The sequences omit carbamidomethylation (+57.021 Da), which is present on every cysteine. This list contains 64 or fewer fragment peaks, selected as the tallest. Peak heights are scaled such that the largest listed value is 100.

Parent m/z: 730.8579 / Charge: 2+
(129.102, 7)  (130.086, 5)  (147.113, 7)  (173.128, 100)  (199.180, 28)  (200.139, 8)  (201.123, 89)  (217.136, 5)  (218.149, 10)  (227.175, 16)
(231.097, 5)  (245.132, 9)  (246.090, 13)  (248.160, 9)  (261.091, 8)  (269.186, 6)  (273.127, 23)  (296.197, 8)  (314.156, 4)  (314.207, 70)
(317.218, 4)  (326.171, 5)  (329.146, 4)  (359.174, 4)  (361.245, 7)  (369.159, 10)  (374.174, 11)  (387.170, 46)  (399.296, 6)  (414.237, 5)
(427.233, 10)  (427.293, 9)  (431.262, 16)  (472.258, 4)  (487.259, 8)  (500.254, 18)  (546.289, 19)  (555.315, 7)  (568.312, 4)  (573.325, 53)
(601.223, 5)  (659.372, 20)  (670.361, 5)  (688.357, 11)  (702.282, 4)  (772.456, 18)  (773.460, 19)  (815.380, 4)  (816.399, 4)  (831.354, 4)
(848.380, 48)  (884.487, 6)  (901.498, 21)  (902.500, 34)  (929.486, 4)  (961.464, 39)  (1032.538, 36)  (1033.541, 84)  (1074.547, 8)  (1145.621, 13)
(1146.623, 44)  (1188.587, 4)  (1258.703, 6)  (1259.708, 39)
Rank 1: (+27.99)-IMNLICDPDLTK (0.90)
Modified residues: formylation on the N-terminus | Elemental formula: C62H105N15O21S2 | Monoisotopic mass: 1459.7051 Da | Precursor error: -2.6 ppm | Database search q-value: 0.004 | Species: Homo sapiens
Fragment annotation:
129.102 y1-H2O
130.086 y1-NH3
147.113 y1
245.132 a2
248.160 y2
273.127 b2
326.171 internal PDL
359.174 a3
361.245 y3
369.159 b3-H2O
387.170 b3
472.258 a4
500.254 b4
555.315 y5-H2O
573.325 y5
688.357 y6
831.354 y7-NH3
848.380 y7
961.464 y8
1074.547 y9
1188.587 y10

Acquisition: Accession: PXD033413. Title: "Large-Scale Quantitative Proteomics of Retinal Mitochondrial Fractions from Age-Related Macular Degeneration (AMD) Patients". The material is from Homo sapiens. Conditions of this sample: material: retinal pigment epithelium, organelle-enriched fraction; clinical group: no AMD (Minnesota Grading System stage 1). The digestion used trypsin. The instrument was Orbitrap Fusion Lumos.